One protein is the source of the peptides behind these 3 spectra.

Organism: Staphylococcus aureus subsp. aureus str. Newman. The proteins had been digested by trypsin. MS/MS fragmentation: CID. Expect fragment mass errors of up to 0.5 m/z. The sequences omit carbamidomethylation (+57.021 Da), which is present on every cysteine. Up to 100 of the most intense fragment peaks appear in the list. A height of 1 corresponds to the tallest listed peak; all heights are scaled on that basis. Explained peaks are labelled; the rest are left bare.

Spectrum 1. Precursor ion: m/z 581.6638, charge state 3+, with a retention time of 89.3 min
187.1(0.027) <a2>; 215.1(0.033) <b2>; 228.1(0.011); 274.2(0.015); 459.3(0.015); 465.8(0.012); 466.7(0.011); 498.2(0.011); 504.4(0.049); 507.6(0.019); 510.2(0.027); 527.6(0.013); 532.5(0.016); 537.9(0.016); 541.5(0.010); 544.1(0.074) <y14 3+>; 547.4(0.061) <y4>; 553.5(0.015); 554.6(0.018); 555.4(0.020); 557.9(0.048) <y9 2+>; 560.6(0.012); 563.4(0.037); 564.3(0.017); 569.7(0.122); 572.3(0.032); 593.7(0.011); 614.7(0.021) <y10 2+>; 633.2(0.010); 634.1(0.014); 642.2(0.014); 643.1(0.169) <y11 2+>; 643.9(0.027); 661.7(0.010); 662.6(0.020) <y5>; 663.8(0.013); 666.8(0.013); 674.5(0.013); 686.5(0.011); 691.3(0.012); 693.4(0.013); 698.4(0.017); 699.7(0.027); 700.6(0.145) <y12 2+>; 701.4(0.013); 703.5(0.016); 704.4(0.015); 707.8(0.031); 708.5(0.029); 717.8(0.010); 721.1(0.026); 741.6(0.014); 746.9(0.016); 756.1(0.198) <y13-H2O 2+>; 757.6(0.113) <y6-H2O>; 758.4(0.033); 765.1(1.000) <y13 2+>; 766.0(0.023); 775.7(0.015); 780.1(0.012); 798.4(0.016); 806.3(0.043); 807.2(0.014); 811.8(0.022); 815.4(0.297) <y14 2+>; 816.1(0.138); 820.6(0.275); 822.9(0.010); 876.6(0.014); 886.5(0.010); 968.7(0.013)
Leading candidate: LTEDGLTHTLDIIK(+8)R(+10)
ID confidence: confident
Runners-up: none

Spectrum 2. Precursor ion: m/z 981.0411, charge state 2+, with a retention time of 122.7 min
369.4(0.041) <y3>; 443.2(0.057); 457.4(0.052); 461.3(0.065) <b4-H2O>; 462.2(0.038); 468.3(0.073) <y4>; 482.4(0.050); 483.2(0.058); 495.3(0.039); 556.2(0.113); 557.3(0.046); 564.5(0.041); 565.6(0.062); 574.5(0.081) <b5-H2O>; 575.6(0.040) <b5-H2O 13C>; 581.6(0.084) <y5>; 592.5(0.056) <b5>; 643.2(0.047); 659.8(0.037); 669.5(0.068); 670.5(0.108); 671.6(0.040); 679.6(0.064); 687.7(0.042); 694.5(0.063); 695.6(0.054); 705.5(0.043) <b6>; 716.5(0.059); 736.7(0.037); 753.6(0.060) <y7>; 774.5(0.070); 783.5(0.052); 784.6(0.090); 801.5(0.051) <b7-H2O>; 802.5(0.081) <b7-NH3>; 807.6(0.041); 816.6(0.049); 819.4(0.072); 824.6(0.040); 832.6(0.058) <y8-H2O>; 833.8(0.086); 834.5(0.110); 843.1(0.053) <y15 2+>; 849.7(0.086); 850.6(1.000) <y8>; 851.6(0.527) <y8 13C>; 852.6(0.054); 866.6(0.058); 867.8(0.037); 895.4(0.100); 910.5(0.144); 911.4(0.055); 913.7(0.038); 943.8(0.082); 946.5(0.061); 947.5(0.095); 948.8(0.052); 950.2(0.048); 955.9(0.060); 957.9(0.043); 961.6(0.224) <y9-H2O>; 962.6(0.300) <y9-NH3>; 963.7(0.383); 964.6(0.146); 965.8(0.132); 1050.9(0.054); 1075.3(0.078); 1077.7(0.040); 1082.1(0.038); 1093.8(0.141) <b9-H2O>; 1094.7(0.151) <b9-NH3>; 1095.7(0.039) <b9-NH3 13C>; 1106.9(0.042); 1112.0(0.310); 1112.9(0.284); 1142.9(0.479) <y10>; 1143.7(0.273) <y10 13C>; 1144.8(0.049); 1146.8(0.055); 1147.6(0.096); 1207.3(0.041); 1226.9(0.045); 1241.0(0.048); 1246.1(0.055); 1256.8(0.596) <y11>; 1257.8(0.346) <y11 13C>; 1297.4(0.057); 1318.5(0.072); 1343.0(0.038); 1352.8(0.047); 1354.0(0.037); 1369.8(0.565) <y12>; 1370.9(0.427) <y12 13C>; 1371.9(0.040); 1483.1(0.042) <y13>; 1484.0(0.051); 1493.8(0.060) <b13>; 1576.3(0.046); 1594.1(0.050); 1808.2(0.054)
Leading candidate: YITTILNYEPGDIVTIK(+8)
ID confidence: confident
Runners-up: none

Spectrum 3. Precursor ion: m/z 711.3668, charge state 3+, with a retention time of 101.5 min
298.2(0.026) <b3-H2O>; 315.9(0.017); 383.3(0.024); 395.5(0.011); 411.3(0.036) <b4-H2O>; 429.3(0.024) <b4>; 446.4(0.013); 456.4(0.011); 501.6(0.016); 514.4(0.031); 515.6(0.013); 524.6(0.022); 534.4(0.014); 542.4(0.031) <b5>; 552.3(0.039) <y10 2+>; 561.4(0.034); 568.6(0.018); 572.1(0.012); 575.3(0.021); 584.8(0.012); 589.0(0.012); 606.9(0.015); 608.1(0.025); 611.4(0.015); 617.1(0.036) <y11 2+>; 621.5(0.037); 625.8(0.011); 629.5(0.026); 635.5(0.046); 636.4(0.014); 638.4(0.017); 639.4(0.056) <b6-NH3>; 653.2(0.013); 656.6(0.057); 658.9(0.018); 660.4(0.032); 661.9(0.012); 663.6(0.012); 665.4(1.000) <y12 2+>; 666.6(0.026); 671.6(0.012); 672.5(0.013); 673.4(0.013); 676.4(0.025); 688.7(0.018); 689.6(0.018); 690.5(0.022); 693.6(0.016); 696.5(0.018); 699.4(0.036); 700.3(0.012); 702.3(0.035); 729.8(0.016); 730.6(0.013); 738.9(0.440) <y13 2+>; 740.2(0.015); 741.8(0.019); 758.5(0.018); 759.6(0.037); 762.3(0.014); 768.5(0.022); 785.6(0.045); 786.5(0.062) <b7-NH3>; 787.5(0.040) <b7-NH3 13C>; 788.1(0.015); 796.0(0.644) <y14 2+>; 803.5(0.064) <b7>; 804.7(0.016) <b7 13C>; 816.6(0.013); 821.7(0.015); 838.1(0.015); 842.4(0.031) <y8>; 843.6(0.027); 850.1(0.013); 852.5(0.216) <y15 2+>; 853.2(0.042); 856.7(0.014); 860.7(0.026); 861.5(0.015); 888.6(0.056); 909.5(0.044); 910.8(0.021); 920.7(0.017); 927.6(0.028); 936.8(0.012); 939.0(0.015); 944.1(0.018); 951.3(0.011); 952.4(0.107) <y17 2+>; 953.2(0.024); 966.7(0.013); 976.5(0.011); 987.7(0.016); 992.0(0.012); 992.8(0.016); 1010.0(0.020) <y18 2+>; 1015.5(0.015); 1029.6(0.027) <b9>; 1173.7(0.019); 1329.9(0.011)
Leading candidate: LDSLLNFPETCPHGGVIPR(+10)
ID confidence: confident
Runners-up: none

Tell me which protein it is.
Manganese transport regulator (feoA, A0A0H3K6K5).

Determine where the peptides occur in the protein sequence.
LTEDGLTHTLDIIKR (62-76), LDSLLNFPETCPHGGVIPR (114-132), YITTILNYEPGDIVTIK (140-156).

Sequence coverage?
The peptides include 51 of the 214 residues of the protein (24%).